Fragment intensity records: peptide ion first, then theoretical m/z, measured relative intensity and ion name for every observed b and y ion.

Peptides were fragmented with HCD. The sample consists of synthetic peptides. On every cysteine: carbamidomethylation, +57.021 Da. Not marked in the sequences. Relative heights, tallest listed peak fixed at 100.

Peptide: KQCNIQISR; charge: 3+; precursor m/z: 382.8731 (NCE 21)
mz=175.119 int=7 y1
mz=188.121 int=3 y3^2
mz=209.099 int=1 b3^2
mz=252.150 int=3 y4^2
mz=257.161 int=2 b2
mz=262.151 int=26 y2
mz=266.121 int=6 b4^2
mz=322.663 int=14 b5^2
mz=375.235 int=100 y3
mz=386.692 int=3 b6^2
mz=417.191 int=6 b3
mz=443.234 int=1 b7^2
mz=445.729 int=1 y7^2
mz=503.294 int=93 y4
mz=531.234 int=65 b4
mz=616.378 int=2 y5
mz=644.318 int=26 b5
mz=772.377 int=5 b6

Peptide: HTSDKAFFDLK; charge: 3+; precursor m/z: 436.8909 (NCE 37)
mz=147.113 int=89 y1
mz=239.114 int=59 b2
mz=260.197 int=100 y2
mz=285.138 int=1 b5^2
mz=320.656 int=6 b6^2
mz=326.146 int=6 b3
mz=375.224 int=22 y3
mz=394.190 int=5 b7^2
mz=441.173 int=31 b4
mz=522.292 int=29 y4
mz=525.238 int=2 b9^2
mz=535.779 int=1 y9^2
mz=569.268 int=11 b5
mz=640.305 int=5 b6
mz=669.361 int=19 y5
mz=740.398 int=11 y6
mz=787.373 int=3 b7
mz=868.493 int=1 y7

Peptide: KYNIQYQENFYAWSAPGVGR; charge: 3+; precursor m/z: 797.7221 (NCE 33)
mz=136.074 int=51 immonium Y
mz=175.119 int=6 y1
mz=232.140 int=9 y2
mz=243.145 int=13 y5^2
mz=292.166 int=2 b2
mz=331.209 int=2 y3
mz=388.230 int=8 y4
mz=406.208 int=4 b3
mz=415.219 int=2 y8^2
mz=485.283 int=89 y5
mz=519.293 int=10 b4
mz=534.261 int=2 b8^2
mz=556.320 int=48 y6
mz=591.283 int=2 b9^2
mz=643.352 int=100 y7
mz=647.351 int=13 b5
mz=664.817 int=17 b10^2
mz=810.414 int=9 b6
mz=829.432 int=77 y8
mz=900.469 int=69 y9
mz=938.473 int=7 b7
mz=1063.532 int=25 y10
mz=1067.516 int=9 b8
mz=1181.559 int=17 b9
mz=1210.600 int=2 y11
mz=1328.627 int=15 b10
mz=1491.690 int=1 b11
mz=1562.727 int=2 b12

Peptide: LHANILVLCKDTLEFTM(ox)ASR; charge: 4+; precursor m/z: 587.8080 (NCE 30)
mz=175.119 int=11 y1
mz=251.150 int=38 b2
mz=262.151 int=14 y2
mz=291.139 int=25 y5^2
mz=322.187 int=10 b3
mz=331.703 int=10 b6^2
mz=333.188 int=50 y3
mz=364.673 int=19 y6^2
mz=381.237 int=7 b7^2
mz=436.230 int=31 b4
mz=460.255 int=4 b12^3
mz=480.223 int=65 y4
mz=549.314 int=100 b5
mz=581.271 int=73 y5
mz=623.669 int=5 b16^3
mz=639.355 int=11 b11^2
mz=662.398 int=58 b6
mz=689.879 int=30 b12^2
mz=728.340 int=46 y6
mz=737.837 int=18 y12^2
mz=746.421 int=16 b13^2
mz=761.467 int=54 b7
mz=794.379 int=29 y13^2
mz=810.943 int=22 b14^2
mz=843.913 int=18 y14^2
mz=857.382 int=18 y7
mz=874.551 int=22 b8
mz=1034.582 int=8 b9

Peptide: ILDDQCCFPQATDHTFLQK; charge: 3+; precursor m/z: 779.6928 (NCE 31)
mz=147.113 int=20 y1
mz=227.175 int=45 b2
mz=275.171 int=19 y2
mz=342.202 int=17 b3
mz=387.219 int=4 y6^2
mz=388.255 int=16 y3
mz=457.229 int=8 b4
mz=495.256 int=2 y8^2
mz=535.324 int=15 y4
mz=585.288 int=9 b5
mz=594.804 int=3 y10^2
mz=636.372 int=16 y5
mz=643.330 int=69 y11^2
mz=716.865 int=17 y12^2
mz=773.430 int=33 y6
mz=796.880 int=11 y13^2
mz=876.895 int=16 y14^2
mz=888.457 int=14 y7
mz=940.925 int=3 y15^2
mz=989.505 int=26 y8
mz=998.438 int=2 y16^2
mz=1055.952 int=13 y17^2
mz=1060.542 int=31 y9
mz=1112.494 int=3 y18^2
mz=1188.601 int=7 y10
mz=1285.654 int=100 y11
mz=1432.722 int=12 y12

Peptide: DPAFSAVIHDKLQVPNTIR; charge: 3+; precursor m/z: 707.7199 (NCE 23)
mz=175.119 int=3 y1
mz=213.087 int=17 b2
mz=284.124 int=51 b3
mz=300.677 int=5 y5^2
mz=350.211 int=1 y6^2
mz=431.193 int=27 b4
mz=470.782 int=3 y8^2
mz=503.294 int=1 y4
mz=518.225 int=11 b5
mz=534.830 int=4 y9^2
mz=589.262 int=7 b6
mz=591.301 int=8 b11^2
mz=592.343 int=6 y10^2
mz=600.346 int=54 y5
mz=647.843 int=13 b12^2
mz=660.873 int=21 y11^2
mz=688.330 int=11 b7
mz=699.415 int=18 y6
mz=711.872 int=13 b13^2
mz=717.415 int=26 y12^2
mz=761.407 int=37 b14^2
mz=766.949 int=21 y13^2
mz=801.414 int=5 b8
mz=802.468 int=27 y14^2
mz=827.473 int=14 y7
mz=845.984 int=100 y15^2
mz=919.518 int=51 y16^2
mz=938.473 int=4 b9
mz=940.557 int=5 y8
mz=955.036 int=20 y17^2
mz=974.020 int=2 b18^2
mz=1181.595 int=3 b11

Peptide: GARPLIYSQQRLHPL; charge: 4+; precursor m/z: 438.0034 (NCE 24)
mz=129.066 int=4 b2
mz=132.102 int=46 y1
mz=229.155 int=36 y2
mz=248.156 int=3 b5^2
mz=285.167 int=4 b3
mz=304.698 int=4 b6^2
mz=381.209 int=9 y9^3
mz=446.262 int=6 y7^2
mz=489.778 int=30 y8^2
mz=495.304 int=73 b5
mz=507.620 int=3 b13^3
mz=540.983 int=7 y13^3
mz=564.662 int=3 y14^3
mz=571.309 int=100 y9^2
mz=608.388 int=18 b6
mz=627.851 int=12 y10^2

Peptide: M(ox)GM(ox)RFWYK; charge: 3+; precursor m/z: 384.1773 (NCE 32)
mz=147.113 int=100 y1
mz=310.176 int=88 y2
mz=400.216 int=35 y5^2
mz=473.734 int=10 y6^2
mz=496.255 int=18 y3
mz=502.245 int=14 y7^2
mz=643.324 int=8 y4
mz=841.348 int=2 b6

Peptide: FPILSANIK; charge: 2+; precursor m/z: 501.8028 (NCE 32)
mz=147.113 int=8 y1
mz=245.128 int=27 b2
mz=260.197 int=4 y2
mz=323.200 int=1 y6^2
mz=358.213 int=10 b3
mz=374.240 int=7 y3
mz=379.742 int=1 y7^2
mz=428.269 int=68 y8^2
mz=445.277 int=7 y4
mz=471.297 int=6 b4
mz=532.309 int=40 y5
mz=558.329 int=1 b5
mz=629.366 int=1 b6
mz=645.393 int=100 y6
mz=743.409 int=2 b7
mz=758.477 int=58 y7
mz=855.530 int=17 y8